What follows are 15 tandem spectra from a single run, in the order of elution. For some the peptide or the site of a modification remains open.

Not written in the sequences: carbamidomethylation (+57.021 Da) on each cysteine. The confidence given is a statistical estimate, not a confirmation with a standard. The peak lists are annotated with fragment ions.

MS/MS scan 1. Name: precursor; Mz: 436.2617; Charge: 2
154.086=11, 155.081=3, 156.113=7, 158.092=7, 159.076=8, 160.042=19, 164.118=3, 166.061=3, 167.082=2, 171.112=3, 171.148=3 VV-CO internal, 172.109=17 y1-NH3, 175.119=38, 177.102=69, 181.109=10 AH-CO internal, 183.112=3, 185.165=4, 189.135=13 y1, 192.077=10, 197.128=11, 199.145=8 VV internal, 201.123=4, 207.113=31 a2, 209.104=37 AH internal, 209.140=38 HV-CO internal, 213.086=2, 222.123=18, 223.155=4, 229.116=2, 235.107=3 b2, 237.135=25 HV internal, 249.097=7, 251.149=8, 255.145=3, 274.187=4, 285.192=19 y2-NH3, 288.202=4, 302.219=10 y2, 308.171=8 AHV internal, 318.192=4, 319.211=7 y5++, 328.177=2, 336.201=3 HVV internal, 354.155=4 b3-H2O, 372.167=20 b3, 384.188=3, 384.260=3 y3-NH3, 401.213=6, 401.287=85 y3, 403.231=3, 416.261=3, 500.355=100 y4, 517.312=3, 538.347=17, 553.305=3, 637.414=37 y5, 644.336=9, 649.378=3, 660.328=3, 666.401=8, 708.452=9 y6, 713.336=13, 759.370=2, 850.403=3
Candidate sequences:
- YAHVVLR(me) | good, 85%
- other | speculative, 15%
Calculated mass: 870.5076 Da
Precursor error: +1.5 ppm
Backbone bonds with an ion: 6 of 6
Precursor neutral mass: 870.509 Da
Residues whose order the peaks leave open: none

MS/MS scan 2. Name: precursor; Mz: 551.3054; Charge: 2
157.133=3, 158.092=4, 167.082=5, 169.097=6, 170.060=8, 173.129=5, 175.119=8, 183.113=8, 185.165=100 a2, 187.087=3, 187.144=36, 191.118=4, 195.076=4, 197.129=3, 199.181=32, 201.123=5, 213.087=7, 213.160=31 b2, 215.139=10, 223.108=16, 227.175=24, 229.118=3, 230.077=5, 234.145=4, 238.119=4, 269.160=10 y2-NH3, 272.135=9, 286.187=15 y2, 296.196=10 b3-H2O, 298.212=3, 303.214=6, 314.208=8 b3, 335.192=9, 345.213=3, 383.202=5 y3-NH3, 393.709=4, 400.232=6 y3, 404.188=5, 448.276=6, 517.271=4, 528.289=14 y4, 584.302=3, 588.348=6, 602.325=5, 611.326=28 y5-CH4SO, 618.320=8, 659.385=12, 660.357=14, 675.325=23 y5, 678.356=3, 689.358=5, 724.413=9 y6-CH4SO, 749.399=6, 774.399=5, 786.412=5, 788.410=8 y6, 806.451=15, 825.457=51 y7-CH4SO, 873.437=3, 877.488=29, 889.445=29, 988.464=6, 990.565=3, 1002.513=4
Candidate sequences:
- VITIM(ox)QNPR(me) | fair, 70%
- other | speculative, 30%
Precursor neutral mass: 1100.596 Da

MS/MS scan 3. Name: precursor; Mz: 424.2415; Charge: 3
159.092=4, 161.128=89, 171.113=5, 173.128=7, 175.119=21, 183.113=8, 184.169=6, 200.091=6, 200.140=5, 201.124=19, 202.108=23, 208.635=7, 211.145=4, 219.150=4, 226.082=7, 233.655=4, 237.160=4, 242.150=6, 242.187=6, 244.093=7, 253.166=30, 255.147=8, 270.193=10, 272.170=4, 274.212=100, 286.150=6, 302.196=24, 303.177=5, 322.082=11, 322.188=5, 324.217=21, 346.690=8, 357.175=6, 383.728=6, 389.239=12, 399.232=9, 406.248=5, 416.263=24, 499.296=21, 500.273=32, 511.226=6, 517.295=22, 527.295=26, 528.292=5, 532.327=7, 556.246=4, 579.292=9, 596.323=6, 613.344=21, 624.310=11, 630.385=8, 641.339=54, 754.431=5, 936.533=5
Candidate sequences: no reliable match
Precursor neutral mass: 1269.703 Da

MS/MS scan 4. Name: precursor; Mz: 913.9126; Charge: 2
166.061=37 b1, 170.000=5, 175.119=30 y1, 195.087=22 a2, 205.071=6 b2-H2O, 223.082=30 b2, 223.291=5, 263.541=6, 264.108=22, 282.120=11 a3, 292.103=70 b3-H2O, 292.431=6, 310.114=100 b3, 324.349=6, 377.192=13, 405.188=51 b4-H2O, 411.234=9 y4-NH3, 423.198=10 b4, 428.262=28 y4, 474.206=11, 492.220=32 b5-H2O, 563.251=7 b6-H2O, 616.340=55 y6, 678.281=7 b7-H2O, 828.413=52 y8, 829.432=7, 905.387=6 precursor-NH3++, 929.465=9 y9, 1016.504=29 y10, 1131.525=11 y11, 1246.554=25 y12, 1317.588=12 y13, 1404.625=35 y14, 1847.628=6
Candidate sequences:
- (fo)-HGSLSADDSTPDTSPGVR | good, 90%
Calculated mass: 1825.8078 Da
Precursor error: +1.5 ppm
Backbone bonds with an ion: 13 of 17
Protein match: C2 calcium-dependent domain-containing protein 4C (C2cd4c, Q5HZI2)
Precursor neutral mass: 1825.811 Da
Residues whose order the peaks leave open: P11-D12, T13-S14, P15-V17

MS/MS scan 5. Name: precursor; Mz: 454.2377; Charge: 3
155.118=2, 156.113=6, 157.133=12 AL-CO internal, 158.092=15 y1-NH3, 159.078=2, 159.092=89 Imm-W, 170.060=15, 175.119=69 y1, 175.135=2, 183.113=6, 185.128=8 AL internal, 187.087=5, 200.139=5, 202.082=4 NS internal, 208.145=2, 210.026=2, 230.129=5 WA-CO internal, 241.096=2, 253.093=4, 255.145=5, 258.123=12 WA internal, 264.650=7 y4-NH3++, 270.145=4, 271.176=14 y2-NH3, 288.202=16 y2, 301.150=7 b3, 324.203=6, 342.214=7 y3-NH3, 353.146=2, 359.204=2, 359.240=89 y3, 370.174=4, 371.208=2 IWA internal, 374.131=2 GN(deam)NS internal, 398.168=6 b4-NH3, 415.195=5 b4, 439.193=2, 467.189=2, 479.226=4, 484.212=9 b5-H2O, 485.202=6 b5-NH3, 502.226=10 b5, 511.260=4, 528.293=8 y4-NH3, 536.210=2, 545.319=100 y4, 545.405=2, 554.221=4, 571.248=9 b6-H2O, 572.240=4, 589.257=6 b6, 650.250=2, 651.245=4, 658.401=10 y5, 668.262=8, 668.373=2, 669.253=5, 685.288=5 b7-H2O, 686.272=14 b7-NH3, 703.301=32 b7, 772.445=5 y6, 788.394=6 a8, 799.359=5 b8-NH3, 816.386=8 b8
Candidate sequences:
- KGN(deam)NSSNIWALR | good, 90%
- KGNN(deam)SSNIWALR | speculative, 10%
The doubt is over which residue is modified.
Calculated mass: 1359.6895 Da
Precursor error: +1.3 ppm
Backbone bonds with an ion: 9 of 11
Protein match: Beta-adducin (Add2, Q9QYB8)
Precursor neutral mass: 1359.691 Da
Residues whose order the peaks leave open: K1-N3

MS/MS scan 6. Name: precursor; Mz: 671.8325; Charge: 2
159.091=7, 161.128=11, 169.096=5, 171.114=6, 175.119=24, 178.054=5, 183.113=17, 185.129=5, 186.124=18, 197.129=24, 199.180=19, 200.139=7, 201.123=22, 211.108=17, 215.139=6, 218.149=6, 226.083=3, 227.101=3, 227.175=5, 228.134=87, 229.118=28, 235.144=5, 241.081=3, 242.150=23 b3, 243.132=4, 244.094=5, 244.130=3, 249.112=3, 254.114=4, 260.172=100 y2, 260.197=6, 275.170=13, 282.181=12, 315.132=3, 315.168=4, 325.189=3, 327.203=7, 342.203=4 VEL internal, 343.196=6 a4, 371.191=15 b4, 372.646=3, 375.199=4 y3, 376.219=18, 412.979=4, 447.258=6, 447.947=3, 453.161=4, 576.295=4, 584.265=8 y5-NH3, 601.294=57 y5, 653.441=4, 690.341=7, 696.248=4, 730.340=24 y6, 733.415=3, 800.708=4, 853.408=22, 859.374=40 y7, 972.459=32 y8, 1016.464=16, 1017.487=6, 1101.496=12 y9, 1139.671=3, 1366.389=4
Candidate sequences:
- AAVELEEPEDAR(me) | tentative, 45%
- AAVELEEPED(me)AR | speculative, 10%
- other | tentative, 45%
The doubt is over which residue is modified.
Precursor neutral mass: 1341.650 Da

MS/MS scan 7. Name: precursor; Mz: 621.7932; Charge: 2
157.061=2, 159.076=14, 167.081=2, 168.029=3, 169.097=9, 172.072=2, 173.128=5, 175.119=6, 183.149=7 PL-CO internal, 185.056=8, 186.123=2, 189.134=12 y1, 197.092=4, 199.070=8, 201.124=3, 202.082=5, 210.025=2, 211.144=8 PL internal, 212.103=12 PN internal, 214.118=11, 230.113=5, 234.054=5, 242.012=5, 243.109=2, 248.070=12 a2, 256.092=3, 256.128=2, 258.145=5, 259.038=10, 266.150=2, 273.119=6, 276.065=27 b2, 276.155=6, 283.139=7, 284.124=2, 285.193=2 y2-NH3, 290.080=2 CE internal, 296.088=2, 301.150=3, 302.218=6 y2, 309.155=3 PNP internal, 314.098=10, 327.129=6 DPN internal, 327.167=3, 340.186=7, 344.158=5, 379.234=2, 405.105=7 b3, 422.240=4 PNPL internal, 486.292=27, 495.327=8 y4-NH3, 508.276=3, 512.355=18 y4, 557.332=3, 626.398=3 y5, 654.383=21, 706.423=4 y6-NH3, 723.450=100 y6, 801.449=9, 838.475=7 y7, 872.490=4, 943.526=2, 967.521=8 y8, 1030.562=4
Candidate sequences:
- DCEDPNPLIR(me) | good, 90%
Calculated mass: 1241.5710 Da
Precursor error: +0.7 ppm
Backbone bonds with an ion: 7 of 9
Precursor neutral mass: 1241.572 Da
Residues whose order the peaks leave open: D1-C2, P7-L8

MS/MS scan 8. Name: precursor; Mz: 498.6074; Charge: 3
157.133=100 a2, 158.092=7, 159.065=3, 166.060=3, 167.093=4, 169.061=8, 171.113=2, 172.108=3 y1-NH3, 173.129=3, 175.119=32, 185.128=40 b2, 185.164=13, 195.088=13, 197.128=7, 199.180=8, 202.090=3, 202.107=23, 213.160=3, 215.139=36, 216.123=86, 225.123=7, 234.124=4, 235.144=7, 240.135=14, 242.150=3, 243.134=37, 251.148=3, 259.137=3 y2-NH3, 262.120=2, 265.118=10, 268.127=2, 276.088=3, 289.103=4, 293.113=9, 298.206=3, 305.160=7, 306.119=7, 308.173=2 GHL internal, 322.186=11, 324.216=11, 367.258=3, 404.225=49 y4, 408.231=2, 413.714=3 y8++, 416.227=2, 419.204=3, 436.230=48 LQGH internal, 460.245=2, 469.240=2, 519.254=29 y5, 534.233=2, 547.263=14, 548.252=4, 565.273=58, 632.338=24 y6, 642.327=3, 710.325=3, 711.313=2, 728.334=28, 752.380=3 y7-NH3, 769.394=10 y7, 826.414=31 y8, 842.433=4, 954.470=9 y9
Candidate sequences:
- ALLELQGHLDGASR(me) | fair, 70%
- other | speculative, 30%
Precursor neutral mass: 1492.800 Da

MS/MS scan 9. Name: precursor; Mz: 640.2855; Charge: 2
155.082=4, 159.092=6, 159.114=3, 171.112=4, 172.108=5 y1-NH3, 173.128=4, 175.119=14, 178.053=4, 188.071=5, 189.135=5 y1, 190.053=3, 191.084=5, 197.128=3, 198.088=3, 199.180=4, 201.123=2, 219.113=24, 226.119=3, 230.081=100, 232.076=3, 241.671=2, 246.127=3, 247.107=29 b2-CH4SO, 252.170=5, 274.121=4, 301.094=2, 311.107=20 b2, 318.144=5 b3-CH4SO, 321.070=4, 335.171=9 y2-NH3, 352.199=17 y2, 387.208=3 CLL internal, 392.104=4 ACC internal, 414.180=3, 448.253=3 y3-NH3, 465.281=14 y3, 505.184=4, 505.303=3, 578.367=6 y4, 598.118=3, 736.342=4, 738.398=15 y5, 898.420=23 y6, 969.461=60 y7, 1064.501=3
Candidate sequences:
- YM(ox)ACCLLYR(me) | good, 90%
Calculated mass: 1278.5559 Da
Precursor error: +0.4 ppm
Backbone bonds with an ion: 7 of 8
Precursor neutral mass: 1278.556 Da
Residues whose order the peaks leave open: Y1-M2

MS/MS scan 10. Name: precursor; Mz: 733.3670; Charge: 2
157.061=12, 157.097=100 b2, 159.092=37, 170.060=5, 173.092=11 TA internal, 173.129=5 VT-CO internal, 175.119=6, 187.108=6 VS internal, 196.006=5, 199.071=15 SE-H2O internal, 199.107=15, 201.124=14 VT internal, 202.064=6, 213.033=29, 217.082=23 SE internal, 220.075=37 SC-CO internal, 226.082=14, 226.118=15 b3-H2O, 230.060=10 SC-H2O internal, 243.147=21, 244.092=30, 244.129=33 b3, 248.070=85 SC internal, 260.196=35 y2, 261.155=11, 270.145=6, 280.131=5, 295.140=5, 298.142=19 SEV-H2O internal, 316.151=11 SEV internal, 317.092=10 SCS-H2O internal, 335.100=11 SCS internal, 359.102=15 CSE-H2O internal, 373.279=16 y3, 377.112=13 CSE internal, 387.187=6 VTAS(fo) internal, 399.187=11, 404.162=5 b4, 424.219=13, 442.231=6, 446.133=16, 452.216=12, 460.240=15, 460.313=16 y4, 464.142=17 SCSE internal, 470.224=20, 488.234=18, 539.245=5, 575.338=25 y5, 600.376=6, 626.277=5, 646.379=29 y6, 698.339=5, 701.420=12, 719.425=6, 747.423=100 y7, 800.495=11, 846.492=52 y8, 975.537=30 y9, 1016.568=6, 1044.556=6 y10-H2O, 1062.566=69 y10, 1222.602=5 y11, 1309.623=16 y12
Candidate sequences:
- GVSCSEVTAS(fo)SLIK | good, 85%
- other | speculative, 15%
Calculated mass: 1464.7130 Da
Precursor error: +4.4 ppm
Backbone bonds with an ion: 11 of 13
Protein match: Beta-adducin (Add2, Q9QYB8)
Precursor neutral mass: 1464.719 Da
Residues whose order the peaks leave open: G1-V2, I13-K14

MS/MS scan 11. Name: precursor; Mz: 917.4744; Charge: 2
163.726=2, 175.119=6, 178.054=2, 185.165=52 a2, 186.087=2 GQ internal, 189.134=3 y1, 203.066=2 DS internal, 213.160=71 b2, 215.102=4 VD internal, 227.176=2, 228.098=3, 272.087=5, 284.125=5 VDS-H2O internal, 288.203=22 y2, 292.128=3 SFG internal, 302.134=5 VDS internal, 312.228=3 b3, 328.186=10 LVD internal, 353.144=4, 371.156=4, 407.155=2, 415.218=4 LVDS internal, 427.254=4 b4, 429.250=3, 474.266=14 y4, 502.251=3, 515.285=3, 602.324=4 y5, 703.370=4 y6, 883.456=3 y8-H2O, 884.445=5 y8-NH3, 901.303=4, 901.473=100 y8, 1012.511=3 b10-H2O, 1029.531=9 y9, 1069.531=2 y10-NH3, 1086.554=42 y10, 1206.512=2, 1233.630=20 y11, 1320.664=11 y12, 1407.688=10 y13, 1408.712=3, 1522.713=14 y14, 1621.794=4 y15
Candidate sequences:
- VLVDSSFGQPTTQGEVR(me) | fair, 70%
- VLVDSSFGQPTTQGE(me)VR | speculative, 15%
- other | speculative, 15%
The doubt is over which residue is modified.
Protein match: Cleavage and polyadenylation specificity factor subunit 1 (Cpsf1, Q9EPU4)
Precursor neutral mass: 1832.934 Da

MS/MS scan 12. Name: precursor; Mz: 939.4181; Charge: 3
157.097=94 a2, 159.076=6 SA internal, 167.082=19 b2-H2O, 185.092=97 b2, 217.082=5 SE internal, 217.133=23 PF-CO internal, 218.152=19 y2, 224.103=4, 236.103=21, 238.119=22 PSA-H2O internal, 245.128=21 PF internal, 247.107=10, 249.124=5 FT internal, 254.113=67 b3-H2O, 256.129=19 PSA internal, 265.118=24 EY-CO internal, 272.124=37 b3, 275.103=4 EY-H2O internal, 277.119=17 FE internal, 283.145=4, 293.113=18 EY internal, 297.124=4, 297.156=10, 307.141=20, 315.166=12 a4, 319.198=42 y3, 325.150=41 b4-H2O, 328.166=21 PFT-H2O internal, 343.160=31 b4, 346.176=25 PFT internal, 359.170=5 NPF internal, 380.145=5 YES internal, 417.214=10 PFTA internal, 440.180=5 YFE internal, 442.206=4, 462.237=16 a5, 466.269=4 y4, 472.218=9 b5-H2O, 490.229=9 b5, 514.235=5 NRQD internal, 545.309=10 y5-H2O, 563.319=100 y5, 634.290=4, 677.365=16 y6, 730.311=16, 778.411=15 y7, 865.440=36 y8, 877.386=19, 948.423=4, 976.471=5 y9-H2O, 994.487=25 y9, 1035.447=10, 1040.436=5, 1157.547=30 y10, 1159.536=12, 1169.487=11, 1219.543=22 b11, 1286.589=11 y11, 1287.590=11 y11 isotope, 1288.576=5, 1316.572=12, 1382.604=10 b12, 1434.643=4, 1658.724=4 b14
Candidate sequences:
- SPSAFSENRQDYFEYESTNPFTAK at M+1 | speculative, 30%
- other | fair, 70%
Precursor neutral mass: 2815.232 Da (M+1 peak)

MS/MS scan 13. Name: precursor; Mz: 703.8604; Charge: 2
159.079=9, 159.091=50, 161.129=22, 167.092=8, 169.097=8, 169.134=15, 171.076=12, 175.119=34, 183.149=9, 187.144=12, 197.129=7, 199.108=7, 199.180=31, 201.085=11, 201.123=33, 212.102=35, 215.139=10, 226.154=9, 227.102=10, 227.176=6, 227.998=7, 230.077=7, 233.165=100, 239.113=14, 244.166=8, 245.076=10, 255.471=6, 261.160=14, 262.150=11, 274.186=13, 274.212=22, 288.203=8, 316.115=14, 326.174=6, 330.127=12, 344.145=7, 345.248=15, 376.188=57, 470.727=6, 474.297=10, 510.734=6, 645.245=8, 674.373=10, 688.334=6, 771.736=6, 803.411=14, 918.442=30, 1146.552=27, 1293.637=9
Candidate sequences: not identified
Precursor neutral mass: 1405.706 Da

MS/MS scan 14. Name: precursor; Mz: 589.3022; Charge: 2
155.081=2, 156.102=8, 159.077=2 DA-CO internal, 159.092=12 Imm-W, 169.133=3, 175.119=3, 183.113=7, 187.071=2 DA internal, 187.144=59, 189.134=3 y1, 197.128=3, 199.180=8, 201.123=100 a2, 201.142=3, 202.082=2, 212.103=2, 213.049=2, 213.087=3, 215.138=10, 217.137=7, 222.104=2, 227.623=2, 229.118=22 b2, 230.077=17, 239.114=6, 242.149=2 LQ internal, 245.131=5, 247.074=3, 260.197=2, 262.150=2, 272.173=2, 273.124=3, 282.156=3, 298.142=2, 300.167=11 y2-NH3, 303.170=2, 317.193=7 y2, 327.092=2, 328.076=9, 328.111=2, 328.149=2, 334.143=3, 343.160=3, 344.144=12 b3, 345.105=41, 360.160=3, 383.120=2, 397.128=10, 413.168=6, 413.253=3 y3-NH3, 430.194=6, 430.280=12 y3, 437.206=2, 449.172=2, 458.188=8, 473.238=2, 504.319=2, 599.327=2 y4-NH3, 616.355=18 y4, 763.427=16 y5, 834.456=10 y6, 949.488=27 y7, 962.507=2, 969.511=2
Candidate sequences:
- DIDAFWLQR(me) | good, 90%
Calculated mass: 1176.5928 Da
Precursor error: -2.5 ppm
Backbone bonds with an ion: 7 of 8
Protein match: U5 small nuclear ribonucleoprotein 200 kDa helicase (Snrnp200, Q6P4T2)
Precursor neutral mass: 1176.590 Da
Residues whose order the peaks leave open: D1-I2

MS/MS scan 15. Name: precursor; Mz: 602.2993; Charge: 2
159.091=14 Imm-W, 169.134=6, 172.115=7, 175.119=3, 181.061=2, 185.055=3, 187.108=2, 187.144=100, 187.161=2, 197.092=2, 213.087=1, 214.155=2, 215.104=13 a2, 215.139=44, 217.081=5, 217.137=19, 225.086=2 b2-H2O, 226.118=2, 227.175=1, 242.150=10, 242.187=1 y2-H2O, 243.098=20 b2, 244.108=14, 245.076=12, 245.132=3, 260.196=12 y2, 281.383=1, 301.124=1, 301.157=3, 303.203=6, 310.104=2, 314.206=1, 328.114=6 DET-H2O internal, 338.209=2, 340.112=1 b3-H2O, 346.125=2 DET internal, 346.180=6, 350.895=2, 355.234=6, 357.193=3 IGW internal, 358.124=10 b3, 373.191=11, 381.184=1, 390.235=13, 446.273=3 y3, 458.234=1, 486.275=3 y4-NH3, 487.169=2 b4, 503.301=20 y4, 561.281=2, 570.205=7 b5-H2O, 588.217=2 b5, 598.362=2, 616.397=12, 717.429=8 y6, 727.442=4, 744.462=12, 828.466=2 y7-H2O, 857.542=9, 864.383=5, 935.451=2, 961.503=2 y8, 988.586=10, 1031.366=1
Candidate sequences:
- (fo)-DVDETIGWIK | good, 90%
Calculated mass: 1202.5819 Da
Precursor error: +1.8 ppm
Backbone bonds with an ion: 7 of 9
Protein match: Spectrin alpha chain, non-erythrocytic 1 (Sptan1, P16546)
Precursor neutral mass: 1202.584 Da
Residues whose order the peaks leave open: D1-V2, I9-K10

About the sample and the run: Sample source (organism): Mus musculus. Protease used: trypsin. Instrument: Q Exactive (fragmentation by HCD).